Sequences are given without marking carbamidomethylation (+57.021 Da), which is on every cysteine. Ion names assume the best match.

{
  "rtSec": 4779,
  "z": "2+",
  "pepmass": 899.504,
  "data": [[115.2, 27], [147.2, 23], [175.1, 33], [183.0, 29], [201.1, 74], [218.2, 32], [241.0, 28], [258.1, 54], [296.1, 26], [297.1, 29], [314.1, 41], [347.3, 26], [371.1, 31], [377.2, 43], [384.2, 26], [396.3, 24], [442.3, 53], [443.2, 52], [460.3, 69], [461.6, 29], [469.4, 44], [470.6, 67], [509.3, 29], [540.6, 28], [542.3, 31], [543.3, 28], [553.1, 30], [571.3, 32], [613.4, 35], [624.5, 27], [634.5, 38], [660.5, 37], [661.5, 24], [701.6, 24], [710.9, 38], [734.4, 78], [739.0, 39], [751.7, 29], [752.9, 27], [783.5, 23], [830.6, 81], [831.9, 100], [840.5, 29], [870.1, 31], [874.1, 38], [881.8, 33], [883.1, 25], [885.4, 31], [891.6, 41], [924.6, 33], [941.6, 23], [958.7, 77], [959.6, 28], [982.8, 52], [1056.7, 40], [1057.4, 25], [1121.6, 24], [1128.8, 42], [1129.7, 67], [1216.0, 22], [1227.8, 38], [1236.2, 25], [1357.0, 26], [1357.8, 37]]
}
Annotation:
- y1 +K, 147.2
- y2 +A, 218.2
- y3 +E, 347.3
- y4 +I, 460.3
- y6 +TV, 660.5
- y8 +GI, 830.6
- y9 +Q, 958.7
- y11 +GL, 1128.8
- y12 +V, 1227.8
- y13 +E, 1357.0
- b2 +EA, 201.1
- b3 +L, 314.1
- b4 +Q, 442.3
- b5 +E, 571.3
- b8 +VGL, 840.5
- y9-NH3, 941.6
- b2-H2O, 183.0
- b3-H2O, 296.1
- b5-H2O, 553.1
- b11-NH3, 1121.6
- y9 isotope, 959.6
Ranking: {"EALQEVGLQGITVIEAK": "99%"}
Calculated mass: 1796.9884 Da; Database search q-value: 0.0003; Source protein: Nitrogen regulatory protein P-II (Mchl_2651, B7KNQ2); Neutral mass: 1796.993 Da

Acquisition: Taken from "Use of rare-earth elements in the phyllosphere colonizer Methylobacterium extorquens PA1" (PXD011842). Organism: Methylorubrum extorquens PA1. Sample conditions: strain: PA1; material: bacterial cells. The sample was digested using trypsin. Spectra were acquired by HCD fragmentation; the instrument was Orbitrap Fusion. Low-resolution MS/MS; allow 0.5 m/z on fragment masses.